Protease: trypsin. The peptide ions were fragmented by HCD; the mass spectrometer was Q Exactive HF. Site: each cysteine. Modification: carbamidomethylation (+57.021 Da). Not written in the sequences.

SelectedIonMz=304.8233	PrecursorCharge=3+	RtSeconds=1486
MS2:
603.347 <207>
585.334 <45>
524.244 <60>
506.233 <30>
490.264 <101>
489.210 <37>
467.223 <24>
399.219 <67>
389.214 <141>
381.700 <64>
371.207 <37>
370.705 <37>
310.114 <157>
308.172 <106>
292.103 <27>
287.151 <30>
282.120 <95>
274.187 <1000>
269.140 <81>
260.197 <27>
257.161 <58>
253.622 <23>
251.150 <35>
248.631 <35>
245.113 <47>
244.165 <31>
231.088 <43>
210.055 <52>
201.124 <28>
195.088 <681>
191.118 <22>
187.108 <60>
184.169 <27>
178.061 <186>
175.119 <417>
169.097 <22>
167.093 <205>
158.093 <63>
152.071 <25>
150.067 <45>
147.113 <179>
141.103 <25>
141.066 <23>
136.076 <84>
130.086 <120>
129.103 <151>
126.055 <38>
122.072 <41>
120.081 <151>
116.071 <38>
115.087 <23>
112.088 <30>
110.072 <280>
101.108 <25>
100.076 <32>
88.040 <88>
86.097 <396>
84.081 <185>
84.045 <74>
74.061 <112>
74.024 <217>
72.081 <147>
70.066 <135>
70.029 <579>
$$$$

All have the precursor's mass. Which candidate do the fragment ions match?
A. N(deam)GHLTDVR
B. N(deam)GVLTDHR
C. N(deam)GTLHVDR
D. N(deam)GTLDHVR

Option A. Matched fragment ions of the b and y series: 9 for A, 3 for B, 5 for C and 4 for D.

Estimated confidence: firm
Annotated peaks: 175.119: y1, 274.187: y2, 389.214: y3, 490.264: y4, 603.347: y5, 370.705: y6^2+, 399.219: y7^2+, 310.114: b3, 524.244: b5, 158.093: y1-17, 257.161: y2-17, 371.207: y3-18, 585.334: y5-18, 292.103: b3-18, 506.233: b5-18, 253.622: b5-18^2+, 88.040: a1, 282.120: a3, 167.093: int(GH-28), 195.088: int(GH), 251.150: int(HL), 308.172: int(GHL), 467.223: int(HLTD), 72.081: immonium V, 74.061: immonium T, 86.097: immonium L/I, 110.072: immonium H, 112.088: immonium R-17